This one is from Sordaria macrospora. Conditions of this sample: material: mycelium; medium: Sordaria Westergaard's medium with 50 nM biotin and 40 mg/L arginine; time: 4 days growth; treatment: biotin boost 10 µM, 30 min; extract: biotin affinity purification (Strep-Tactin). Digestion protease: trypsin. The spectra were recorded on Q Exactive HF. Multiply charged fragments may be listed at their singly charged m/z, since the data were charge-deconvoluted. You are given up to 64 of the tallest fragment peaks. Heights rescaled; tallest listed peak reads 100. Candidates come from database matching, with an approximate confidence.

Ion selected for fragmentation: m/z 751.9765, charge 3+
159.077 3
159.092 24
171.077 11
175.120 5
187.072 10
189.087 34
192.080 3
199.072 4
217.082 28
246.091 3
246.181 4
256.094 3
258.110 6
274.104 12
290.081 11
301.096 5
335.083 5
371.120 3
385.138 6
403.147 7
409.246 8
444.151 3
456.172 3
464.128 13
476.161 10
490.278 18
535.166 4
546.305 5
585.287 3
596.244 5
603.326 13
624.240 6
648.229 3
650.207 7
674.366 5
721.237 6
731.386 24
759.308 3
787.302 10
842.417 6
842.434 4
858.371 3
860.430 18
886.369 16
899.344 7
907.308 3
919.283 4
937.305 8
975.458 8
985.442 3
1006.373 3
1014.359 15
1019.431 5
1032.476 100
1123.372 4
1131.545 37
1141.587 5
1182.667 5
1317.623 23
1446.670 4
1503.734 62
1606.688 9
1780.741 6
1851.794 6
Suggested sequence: SEGEAC[+71.0371]C[+57.0215]EWVGDEGAGHYVK - probable, 90%
Mods: propionamide on C6 and carbamidomethylation on C7
Molecular formula: C94H136N26O35S2
Calculated monoisotopic mass: 2252.9103 Da
Error: -1.2 ppm
Bond coverage: 17 of 19
Taxon: Sordaria macrospora
Order not shown by the fragments: S1-E2, V19-K20
Annotation:
159.077	EG-CO internal
159.092	W immonium
187.072	EG internal
189.087	a2
199.072	b2-H2O
217.082	b2
246.091	AC[+71.0371] internal
246.181	y2
256.094	b3-H2O
258.110	GEA internal
274.104	b3
290.081	C[+57.0215]E internal
335.083	C[+71.0371]C[+57.0215] internal
385.138	b4-H2O
403.147	b4
409.246	y3
456.172	b5-H2O
464.128	C[+71.0371]C[+57.0215]E internal
476.161	C[+57.0215]EW internal
535.166	EAC[+71.0371]C[+57.0215] internal
546.305	y4
603.326	y5
648.229	b6
650.207	C[+71.0371]C[+57.0215]EW internal
674.366	y6
731.386	y7
842.417	y8-H2O
860.430	y8
937.305	b8
975.458	y9
1019.431	y18^2
1032.476	y10
1131.545	y11
1317.623	y12
1446.670	y13
1606.688	y14
1780.741	y15
1851.794	y16